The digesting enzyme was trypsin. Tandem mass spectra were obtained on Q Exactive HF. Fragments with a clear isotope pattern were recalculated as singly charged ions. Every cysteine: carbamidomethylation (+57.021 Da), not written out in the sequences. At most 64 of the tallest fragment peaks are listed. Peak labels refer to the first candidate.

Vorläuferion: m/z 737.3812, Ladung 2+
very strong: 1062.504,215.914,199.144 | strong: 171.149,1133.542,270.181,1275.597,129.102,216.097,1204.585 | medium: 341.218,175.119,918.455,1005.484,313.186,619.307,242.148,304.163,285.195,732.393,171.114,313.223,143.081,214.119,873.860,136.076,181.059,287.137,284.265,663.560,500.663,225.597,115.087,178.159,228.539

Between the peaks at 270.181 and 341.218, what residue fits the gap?
The observed gap, 71.037, agrees with the residue mass of alanine (A), 71.037.

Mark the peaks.
175.119 y1 +R, 304.163 y2 +E, 619.307 y5 +SVE, 732.393 y6 +L, 918.455 y8 +GE, 1005.484 y9 +S, 1062.504 y10 +G, 1133.542 y11 +A, 1204.585 y12 +A, 199.144 b2 +VV, 270.181 b3 +A, 341.218 b4 +A, 287.137 y2-NH3, 171.149 a2, 313.223 a4, 115.087 internal AA-CO, 143.081 internal AA, 171.114 internal VA, 214.119 internal AAA, 216.097 internal AGS, 242.148 internal VAA, 313.186 internal VAAA

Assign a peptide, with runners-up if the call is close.
VVAAAGSGELSVEER
Posterior probability: 99%
Other contenders: none found